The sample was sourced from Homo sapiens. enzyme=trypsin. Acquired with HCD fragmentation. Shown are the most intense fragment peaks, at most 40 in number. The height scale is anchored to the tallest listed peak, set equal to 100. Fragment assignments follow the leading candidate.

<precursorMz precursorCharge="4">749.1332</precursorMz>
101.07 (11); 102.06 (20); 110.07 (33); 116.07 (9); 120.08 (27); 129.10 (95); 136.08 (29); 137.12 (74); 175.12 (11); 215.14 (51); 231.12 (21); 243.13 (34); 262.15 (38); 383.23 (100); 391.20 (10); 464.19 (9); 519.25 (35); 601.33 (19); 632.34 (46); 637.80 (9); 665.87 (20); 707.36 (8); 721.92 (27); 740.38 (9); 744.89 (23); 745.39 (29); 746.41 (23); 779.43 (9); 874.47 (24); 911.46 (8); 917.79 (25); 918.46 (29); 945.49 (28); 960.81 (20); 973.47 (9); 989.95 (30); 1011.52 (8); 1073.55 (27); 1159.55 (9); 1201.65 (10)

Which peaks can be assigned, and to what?
175.12 -> y1 +R; 262.15 -> y2 +S; 391.20 -> y3 +E; 519.25 -> y4 +Q; 632.34 -> y5 +L; 874.47 -> y7 +EI; 945.49 -> y8 +A; 1073.55 -> y9 +Q; 1201.65 -> y10 +K; 601.33 -> y10++; 721.92 -> y12++ +IK; 779.43 -> y13++ +D; 917.79 -> y23+++; 960.81 -> y24+++ +E; 243.13 -> b2 +IE; 973.47 -> b8; 1159.55 -> b10 +GE; 707.36 -> b18+++; 911.46 -> b23+++; 215.14 -> a2; 744.89 -> precursor-NH3++++; 101.07 -> imm(Q); 102.06 -> imm(E); 136.08 -> imm(Y)

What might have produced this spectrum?
1. IEKMRAEDGENYDIKKQAEILQESR (99%)

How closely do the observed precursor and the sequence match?
The theoretical m/z is 749.1304, which gives an error of +3.8 ppm.